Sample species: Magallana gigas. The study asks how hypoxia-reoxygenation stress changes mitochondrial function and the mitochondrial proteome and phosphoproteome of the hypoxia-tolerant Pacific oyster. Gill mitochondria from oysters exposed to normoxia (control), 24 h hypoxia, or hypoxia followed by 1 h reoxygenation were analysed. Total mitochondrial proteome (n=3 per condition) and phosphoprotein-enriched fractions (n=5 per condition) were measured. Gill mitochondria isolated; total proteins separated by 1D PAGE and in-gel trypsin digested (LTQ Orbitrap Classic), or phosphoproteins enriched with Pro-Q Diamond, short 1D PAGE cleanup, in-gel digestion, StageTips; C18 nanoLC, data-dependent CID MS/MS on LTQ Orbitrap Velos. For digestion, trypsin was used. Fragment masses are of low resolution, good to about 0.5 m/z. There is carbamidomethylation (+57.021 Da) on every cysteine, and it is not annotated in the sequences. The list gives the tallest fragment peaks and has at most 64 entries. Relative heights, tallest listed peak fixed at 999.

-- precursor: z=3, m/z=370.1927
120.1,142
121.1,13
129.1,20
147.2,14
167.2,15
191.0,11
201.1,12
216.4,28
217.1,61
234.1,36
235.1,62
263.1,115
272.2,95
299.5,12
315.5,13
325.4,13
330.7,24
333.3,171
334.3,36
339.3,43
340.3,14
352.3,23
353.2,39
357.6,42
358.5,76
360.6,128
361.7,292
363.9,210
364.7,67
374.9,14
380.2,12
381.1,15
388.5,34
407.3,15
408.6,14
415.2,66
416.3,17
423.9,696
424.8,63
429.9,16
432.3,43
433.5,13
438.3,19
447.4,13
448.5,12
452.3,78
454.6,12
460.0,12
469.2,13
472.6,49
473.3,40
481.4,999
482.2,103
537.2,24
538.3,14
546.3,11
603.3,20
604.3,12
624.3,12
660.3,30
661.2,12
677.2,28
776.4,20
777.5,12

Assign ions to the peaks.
{"234.1": "y2 +SK", "333.3": "y3 +V", "432.3": "y4 +V", "423.9": "y8++", "481.4": "y9++ +D", "263.1": "b2 +FD", "677.2": "b6", "339.3": "b6++", "129.1": "y1-H2O", "660.3": "b6-NH3", "235.1": "a2", "120.1": "imm(F)", "433.5": "y4 isotope", "661.2": "b6-NH3 isotope"}

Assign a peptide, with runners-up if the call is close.
FDDKGNVVSK (99%)

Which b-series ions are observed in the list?
b2 and b6.

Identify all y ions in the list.
y2, y3, y4, y8 and y9.

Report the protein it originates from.
Dihydrolipoamide acetyltransferase component of pyruvate dehydrogenase complex (A0A8W8IKB9), residues 439 to 448 (other genes whose proteins hold it: 4).